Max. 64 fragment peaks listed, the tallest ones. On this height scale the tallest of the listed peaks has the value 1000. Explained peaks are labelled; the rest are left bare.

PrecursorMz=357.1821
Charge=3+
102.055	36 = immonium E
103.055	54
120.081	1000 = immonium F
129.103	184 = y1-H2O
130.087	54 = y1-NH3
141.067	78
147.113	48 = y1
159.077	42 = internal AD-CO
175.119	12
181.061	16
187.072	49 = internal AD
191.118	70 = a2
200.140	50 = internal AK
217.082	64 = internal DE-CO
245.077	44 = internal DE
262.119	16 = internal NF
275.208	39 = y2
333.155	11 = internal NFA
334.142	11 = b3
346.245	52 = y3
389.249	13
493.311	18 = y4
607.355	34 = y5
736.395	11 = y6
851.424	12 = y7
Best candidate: FADENFAKK
Confidence in the match: 99%
Chemical formula: C49H72N12O15
Mass error: +0.4 ppm
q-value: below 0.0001
Protein: Peptidyl-prolyl cis-trans isomerase, mitochondrial (csr-1, P10255)
Protein's organism: Neurospora crassa
Residues the ladder does not order: F1-A2

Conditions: Taxonomy: Neurospora crassa. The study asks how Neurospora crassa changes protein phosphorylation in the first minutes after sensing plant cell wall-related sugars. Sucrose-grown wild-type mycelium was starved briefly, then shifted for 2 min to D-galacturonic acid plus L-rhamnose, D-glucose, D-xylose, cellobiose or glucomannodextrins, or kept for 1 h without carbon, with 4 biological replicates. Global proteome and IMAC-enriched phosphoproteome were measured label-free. Experimental condition: strain: FGSC 2489; genotype: wild type; medium: Vogel's salts, pre-grown on 2% sucrose; treatment: cellobiose; dose: 0.5%; time: 2 minute. Protease used: trypsin. Which instrument? Q Exactive.